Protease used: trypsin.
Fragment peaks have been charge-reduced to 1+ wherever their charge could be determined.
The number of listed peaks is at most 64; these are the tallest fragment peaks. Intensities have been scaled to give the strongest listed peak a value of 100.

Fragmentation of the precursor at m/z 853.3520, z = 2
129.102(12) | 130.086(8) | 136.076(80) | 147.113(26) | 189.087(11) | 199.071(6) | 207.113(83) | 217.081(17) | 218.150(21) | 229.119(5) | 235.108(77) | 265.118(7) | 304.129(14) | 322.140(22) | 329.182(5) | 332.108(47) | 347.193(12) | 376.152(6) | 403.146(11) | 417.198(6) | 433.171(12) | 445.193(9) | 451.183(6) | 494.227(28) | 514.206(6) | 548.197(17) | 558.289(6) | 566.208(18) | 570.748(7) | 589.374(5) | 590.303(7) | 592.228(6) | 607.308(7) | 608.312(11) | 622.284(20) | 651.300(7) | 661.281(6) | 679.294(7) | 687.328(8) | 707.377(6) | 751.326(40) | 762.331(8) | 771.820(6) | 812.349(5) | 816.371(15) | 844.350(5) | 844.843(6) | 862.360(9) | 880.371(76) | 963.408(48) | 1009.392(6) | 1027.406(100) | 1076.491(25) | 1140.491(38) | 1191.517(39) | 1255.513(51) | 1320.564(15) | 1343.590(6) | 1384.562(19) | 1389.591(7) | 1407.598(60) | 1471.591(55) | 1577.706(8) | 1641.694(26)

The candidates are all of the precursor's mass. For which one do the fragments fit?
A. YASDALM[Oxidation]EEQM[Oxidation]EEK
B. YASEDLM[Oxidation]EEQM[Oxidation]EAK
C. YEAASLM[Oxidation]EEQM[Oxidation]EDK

Option: B; peptide: YASEDLM[Oxidation]EEQM[Oxidation]EAK. Series b and y, matched ions: 6 for A, 20 for B and 2 for C.

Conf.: 0.99
Identified fragments: 147.11 y1 | 218.15 y2 | 347.19 y3 | 494.23 y4 | 622.28 y5 | 751.33 y6 | 880.37 y7 | 1027.41 y8 | 514.21 y8^2 | 1140.49 y9 | 570.75 y9^2 | 1255.51 y10 | 1384.56 y11 | 1471.59 y12 | 771.82 y13^2 | 235.11 b2 | 322.14 b3 | 451.18 b4 | 566.21 b5 | 679.29 b6 | 129.10 y1-H2O | 130.09 y1-NH3 | 329.18 y3-H2O | 558.29 y5-CH4SO | 687.33 y6-CH4SO | 816.37 y7-CH4SO | 862.36 y7-H2O | 963.41 y8-CH4SO | 1009.39 y8-H2O | 1076.49 y9-CH4SO | 1191.52 y10-CH4SO | 1320.56 y11-CH4SO | 1407.60 y12-CH4SO | 304.13 b3-H2O | 433.17 b4-H2O | 548.20 b5-H2O | 661.28 b6-H2O | 762.33 b7-CH4SO | 207.11 a2 | 651.30 a6 | 844.35 precursor-H2O^2 | 844.84 precursor-NH3^2 | 189.09 int(SE-CO) | 199.07 int(SE-H2O) | 217.08 int(SE) | 229.12 int(DL) | 332.11 int(SED) | 376.15 int(DLM[Oxidation]) | 403.15 int(ASED) | 445.19 int(SEDL) | 136.08 Imm-Y